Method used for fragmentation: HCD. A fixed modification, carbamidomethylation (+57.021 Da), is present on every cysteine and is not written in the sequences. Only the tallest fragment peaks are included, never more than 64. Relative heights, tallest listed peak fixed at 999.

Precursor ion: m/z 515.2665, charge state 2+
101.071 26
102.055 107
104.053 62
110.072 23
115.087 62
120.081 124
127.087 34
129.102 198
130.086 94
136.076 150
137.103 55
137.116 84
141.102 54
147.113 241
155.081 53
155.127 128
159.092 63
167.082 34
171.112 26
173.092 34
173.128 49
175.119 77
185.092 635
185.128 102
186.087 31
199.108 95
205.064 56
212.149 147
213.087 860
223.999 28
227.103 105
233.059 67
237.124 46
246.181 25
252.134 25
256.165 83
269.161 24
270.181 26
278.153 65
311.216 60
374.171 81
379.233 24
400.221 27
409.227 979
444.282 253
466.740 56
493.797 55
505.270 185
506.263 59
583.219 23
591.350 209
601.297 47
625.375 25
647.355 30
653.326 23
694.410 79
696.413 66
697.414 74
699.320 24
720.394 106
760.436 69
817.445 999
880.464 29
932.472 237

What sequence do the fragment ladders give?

A neutral mass of 1028.518 Da follows from the precursor at m/z 515.2665 with charge 2+.

Start at 19.018 (water plus a proton) and follow the y series from the C-terminus:
y1 147.113: +128.095 = K
y2 246.181: +99.068 = V
y4 444.282: +198.101 = a gap that fits P + T (order open)
y5 591.350: +147.068 = F
y6 720.394: +129.044 = E
y7 817.445: +97.051 = P
y8 932.472: +115.027 = D
Subtracting the last y ion from MH+: 97.05 = P

That gives PDPEF<198.101>VK; these steps do not settle the rest.

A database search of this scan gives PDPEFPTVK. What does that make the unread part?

- PT: calculated 198.100, observed 198.101
Peptide mass: 1028.518 Da (calculated).

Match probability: 99%
Identified fragments:
mz,ion
102.055,immonium E
120.081,immonium F
129.102,y1-18
130.086,y1-17
147.113,y1
171.112,internal PT-28
185.092,a2
199.108,internal PT
213.087,b2
227.103,internal PE
246.181,y2
374.171,internal PEF
400.221,y7-18^2
409.227,y7^2
444.282,y4
466.740,y8^2
506.263,precursor-18^2
591.350,y5
720.394,y6
817.445,y7
932.472,y8